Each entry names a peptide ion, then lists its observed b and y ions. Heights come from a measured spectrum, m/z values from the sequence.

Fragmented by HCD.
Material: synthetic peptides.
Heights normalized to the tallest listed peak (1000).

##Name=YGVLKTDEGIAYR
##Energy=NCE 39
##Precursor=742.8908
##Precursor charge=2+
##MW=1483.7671
175.119 ... 314 y1
221.092 ... 1000 b2
320.160 ... 518 b3
338.182 ... 78 y2
409.219 ... 121 y3
433.245 ... 16 b4
522.303 ... 33 y4
526.772 ... 122 y9++
574.303 ... 20 b11++
579.325 ... 354 y5
583.314 ... 23 y10++
661.359 ... 16 y12++
662.387 ... 12 b6
708.367 ... 586 y6
777.414 ... 5 b7
823.394 ... 275 y7
924.442 ... 793 y8
963.478 ... 13 b9
1052.537 ... 428 y9
1147.599 ... 18 b11
1165.621 ... 193 y10
1264.690 ... 12 y11
1321.711 ... 20 y12

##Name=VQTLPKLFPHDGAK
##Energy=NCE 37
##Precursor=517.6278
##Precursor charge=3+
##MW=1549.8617
147.113 ... 766 y1
218.150 ... 71 y2
228.134 ... 314 b2
275.171 ... 255 y3
312.659 ... 63 y6++
329.182 ... 102 b3
390.198 ... 238 y4
506.782 ... 126 y9++
527.257 ... 257 y5
555.309 ... 348 y10++
611.851 ... 55 y11++
624.310 ... 1000 y6
726.404 ... 77 y13++
771.378 ... 322 y7
884.462 ... 607 y8
1012.557 ... 141 y9
1109.610 ... 222 y10

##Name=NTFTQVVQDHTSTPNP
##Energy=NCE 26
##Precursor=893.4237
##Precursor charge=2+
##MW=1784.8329
116.071 ... 92 y1
216.098 ... 207 b2
230.114 ... 84 y2
327.166 ... 1000 y3
363.166 ... 156 b3
428.214 ... 126 y4
464.214 ... 132 b4
592.273 ... 116 b5
616.294 ... 14 y6
691.341 ... 280 b6
712.344 ... 64 y13++
730.344 ... 39 b13++
753.353 ... 55 y7
778.871 ... 25 b14++
785.878 ... 36 y14++
790.409 ... 89 b7
835.892 ... 197 b15++
836.402 ... 76 y15++
868.380 ... 102 y8
918.468 ... 24 b8
996.438 ... 223 y9
1033.495 ... 23 b9
1095.506 ... 518 y10
1170.554 ... 54 b10
1194.575 ... 235 y11
1271.601 ... 82 b11
1322.634 ... 158 y12
1358.634 ... 139 b12
1423.681 ... 308 y13
1459.681 ... 758 b13
1570.750 ... 48 y14
1670.777 ... 69 b15

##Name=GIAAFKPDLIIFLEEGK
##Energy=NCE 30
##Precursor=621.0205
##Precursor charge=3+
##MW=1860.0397
147.113 ... 215 y1
171.113 ... 582 b2
204.134 ... 145 y2
242.150 ... 347 b3
313.187 ... 96 b4
333.177 ... 69 y3
343.205 ... 100 b7++
361.690 ... 126 y6++
418.232 ... 162 y7++
457.261 ... 82 b9++
462.219 ... 299 y4
575.304 ... 436 y5
701.403 ... 158 y12++
722.372 ... 1000 y6
774.937 ... 115 y13++
800.430 ... 97 b8
835.456 ... 762 y7
845.974 ... 784 y15++
913.514 ... 525 b9
948.540 ... 118 y8
1026.598 ... 407 b10
1273.704 ... 266 y11

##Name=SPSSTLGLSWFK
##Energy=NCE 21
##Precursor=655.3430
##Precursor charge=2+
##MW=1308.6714
147.113 ... 139 y1
185.092 ... 337 b2
272.124 ... 184 b3
294.181 ... 172 y2
359.156 ... 119 b4
460.204 ... 157 b5
476.269 ... 22 y8++
480.261 ... 173 y3
563.301 ... 120 y10++
567.293 ... 409 y4
573.288 ... 328 b6
611.827 ... 592 y11++
630.309 ... 65 b7
680.377 ... 149 y5
737.398 ... 1000 y6
743.393 ... 188 b8
830.425 ... 73 b9
850.482 ... 440 y7
951.530 ... 295 y8
1016.505 ... 43 b10
1038.562 ... 274 y9
1125.594 ... 459 y10
1163.573 ... 83 b11
1222.647 ... 10 y11

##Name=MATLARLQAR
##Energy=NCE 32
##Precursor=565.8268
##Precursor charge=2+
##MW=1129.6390
175.119 ... 1000 y1
203.085 ... 452 b2
246.156 ... 99 y2
304.133 ... 371 b3
374.215 ... 95 y3
414.264 ... 36 y7++
417.217 ... 48 b4
464.788 ... 112 y8++
478.771 ... 76 b9++
487.299 ... 203 y4
500.307 ... 73 y9++
643.400 ... 37 y5
644.355 ... 102 b6
757.439 ... 84 b7
885.497 ... 129 b8
956.535 ... 249 b9

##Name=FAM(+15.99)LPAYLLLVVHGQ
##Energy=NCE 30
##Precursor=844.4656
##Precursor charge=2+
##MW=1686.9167
147.076 ... 9 y1
204.098 ... 11 y2
219.113 ... 101 b2
341.157 ... 250 y3
366.148 ... 1000 b3
440.225 ... 142 y4
479.232 ... 112 b4
539.294 ... 126 y5
576.285 ... 16 b5
605.353 ... 65 y11++
647.322 ... 16 b6
652.378 ... 99 y6
661.895 ... 16 y12++
765.462 ... 96 y7
810.385 ... 20 b7
878.546 ... 72 y8
923.470 ... 18 b8
1036.554 ... 10 b9
1041.609 ... 57 y9
1112.646 ... 43 y10
1149.638 ... 5 b10
1209.699 ... 591 y11
1248.706 ... 2 b11
1322.783 ... 60 y12
1469.818 ... 6 y13

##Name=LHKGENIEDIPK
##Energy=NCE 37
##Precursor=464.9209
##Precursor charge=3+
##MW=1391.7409
147.113 ... 157 y1
244.166 ... 1000 y2
251.150 ... 226 b2
283.158 ... 6 b5++
340.180 ... 23 b6++
357.250 ... 76 y3
357.705 ... 2 y6++
379.245 ... 28 b3
396.722 ... 18 b7++
436.267 ... 19 b4
461.243 ... 6 b8++
472.277 ... 61 y4
518.757 ... 36 b9++
565.309 ... 123 b5
571.806 ... 7 y10++
575.299 ... 9 b10++
601.319 ... 123 y5
640.336 ... 6 y11++
679.352 ... 101 b6
714.403 ... 18 y6
792.436 ... 17 b7
828.446 ... 4 y7
921.479 ... 5 b8
1014.510 ... 12 y9
1036.506 ... 48 b9
1142.605 ... 5 y10

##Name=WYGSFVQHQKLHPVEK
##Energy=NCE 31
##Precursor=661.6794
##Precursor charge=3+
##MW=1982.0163
147.113 ... 228 y1
276.155 ... 126 y2
350.150 ... 93 b2
375.224 ... 21 y3
472.277 ... 508 y4
558.320 ... 32 y9++
609.336 ... 120 y5
671.883 ... 108 y11++
745.417 ... 80 y12++
788.933 ... 132 y13++
817.444 ... 1000 y14++
850.515 ... 110 y7
898.976 ... 505 y15++
978.573 ... 90 y8
1115.632 ... 126 y9

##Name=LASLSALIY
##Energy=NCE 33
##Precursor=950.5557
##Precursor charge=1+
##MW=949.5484
185.128 ... 173 b2
272.160 ... 827 b3
295.165 ... 87 y2
385.245 ... 454 b4
472.277 ... 429 b5
543.314 ... 1000 b6
656.398 ... 405 b7

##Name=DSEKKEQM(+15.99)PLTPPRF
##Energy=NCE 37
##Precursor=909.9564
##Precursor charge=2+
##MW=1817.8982
166.086 ... 63 y1
203.066 ... 85 b2
322.187 ... 41 y2
332.109 ... 39 b3
419.240 ... 89 y3
460.204 ... 45 b4
516.293 ... 1000 y4
588.299 ... 105 b5
617.341 ... 161 y5
717.341 ... 155 b6
827.477 ... 719 y7
845.400 ... 86 b7
974.513 ... 72 y8
1102.571 ... 47 y9
1231.614 ... 72 y10
1359.709 ... 31 y11

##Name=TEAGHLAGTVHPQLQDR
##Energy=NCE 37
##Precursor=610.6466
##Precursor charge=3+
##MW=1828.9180
175.119 ... 243 y1
231.098 ... 212 b2
290.146 ... 28 y2
302.135 ... 21 b3
330.177 ... 5 y5++
359.156 ... 7 b4
378.704 ... 226 y6++
418.204 ... 56 y3
447.233 ... 108 y7++
496.215 ... 128 b5
496.767 ... 6 y8++
531.289 ... 191 y4
537.770 ... 7 b11++
547.291 ... 11 y9++
575.802 ... 46 y10++
586.296 ... 6 b12++
609.299 ... 104 b6
611.320 ... 164 y11++
650.326 ... 10 b13++
659.347 ... 165 y5
667.862 ... 91 y12++
680.336 ... 55 b7
736.392 ... 15 y13++
737.358 ... 36 b8
756.400 ... 1000 y6
764.903 ... 15 y14++
800.421 ... 22 y15++
828.410 ... 4 b16++
838.405 ... 53 b9
893.459 ... 145 y7
937.474 ... 32 b10
992.527 ... 32 y8
1074.533 ... 16 b11
1093.575 ... 13 y9
1150.596 ... 52 y10
1221.633 ... 73 y11
1334.718 ... 23 y12